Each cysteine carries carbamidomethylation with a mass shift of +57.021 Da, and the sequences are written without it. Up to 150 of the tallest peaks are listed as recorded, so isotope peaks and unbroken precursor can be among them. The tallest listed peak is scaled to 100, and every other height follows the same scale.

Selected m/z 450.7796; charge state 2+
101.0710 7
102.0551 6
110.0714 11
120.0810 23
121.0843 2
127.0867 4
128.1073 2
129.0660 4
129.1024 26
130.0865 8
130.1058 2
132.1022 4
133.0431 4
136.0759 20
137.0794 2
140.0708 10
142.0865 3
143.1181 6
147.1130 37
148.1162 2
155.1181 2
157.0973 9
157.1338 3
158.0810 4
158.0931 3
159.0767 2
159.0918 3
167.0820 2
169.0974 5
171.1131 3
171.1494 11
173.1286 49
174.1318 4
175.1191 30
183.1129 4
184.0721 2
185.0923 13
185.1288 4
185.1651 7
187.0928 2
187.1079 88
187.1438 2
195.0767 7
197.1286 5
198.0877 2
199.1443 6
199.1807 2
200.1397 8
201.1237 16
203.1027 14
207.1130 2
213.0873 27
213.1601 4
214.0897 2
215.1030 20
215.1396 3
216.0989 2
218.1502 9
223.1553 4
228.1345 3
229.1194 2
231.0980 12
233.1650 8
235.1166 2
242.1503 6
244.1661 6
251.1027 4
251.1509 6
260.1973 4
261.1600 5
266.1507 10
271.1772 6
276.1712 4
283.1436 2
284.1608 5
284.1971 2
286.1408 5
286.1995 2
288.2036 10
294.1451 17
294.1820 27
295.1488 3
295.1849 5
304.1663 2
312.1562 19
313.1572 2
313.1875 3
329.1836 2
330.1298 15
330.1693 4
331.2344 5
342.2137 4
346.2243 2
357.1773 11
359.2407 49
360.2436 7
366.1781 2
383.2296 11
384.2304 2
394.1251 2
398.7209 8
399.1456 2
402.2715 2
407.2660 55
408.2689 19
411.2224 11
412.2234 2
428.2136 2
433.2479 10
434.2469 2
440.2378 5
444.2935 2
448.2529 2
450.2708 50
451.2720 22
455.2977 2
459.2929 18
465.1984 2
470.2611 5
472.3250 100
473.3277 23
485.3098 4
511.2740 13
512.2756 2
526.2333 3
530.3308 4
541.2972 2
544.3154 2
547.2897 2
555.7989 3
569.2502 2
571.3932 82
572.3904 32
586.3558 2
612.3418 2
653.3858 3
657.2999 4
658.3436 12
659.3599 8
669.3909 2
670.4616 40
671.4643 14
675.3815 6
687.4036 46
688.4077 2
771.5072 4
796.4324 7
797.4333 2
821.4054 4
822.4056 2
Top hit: ETVVLALR
Certainty: 99%
PTMs: none
Elemental formula: C40H73N11O12
Precursor mass error: +0.7 ppm
Share of listed intensity explained: 31%
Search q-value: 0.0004
Order not fixed by the main ion series: none
Matched peaks:
175.12	y1
288.20	y2
359.24	y3
472.33	y4
571.39	y5
286.20	y5^2
670.46	y6
771.51	y7
231.10	b2
330.17	b3
158.09	y1-17
271.18	y2-17
342.21	y3-17
455.30	y4-17
213.09	b2-18
312.16	b3-18
411.22	b4-18
102.06	a1
203.10	a2
284.20	internal VLA
214.09	b2-18 M+1
313.16	b3-18 M+1
360.24	y3 M+1
412.22	b4-18 M+1
473.33	y4 M+1
671.46	y6 M+1
Likely also present: DVDIGALAK [z=2] - y1 147.11, b2 215.10, y2 218.15, b3 330.13, y3 331.23, y4 402.27, y5 459.29, y7 687.40

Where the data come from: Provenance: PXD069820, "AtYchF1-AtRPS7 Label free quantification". The biological source of the sample is Arabidopsis thaliana. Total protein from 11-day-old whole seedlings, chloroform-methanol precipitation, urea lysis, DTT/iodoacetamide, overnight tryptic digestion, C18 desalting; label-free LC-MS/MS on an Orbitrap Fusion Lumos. Conditions of this sample: material: whole seedlings; time: 11 days old. The enzyme used for digestion was trypsin. Instrument and fragmentation method: Orbitrap Fusion Lumos, HCD.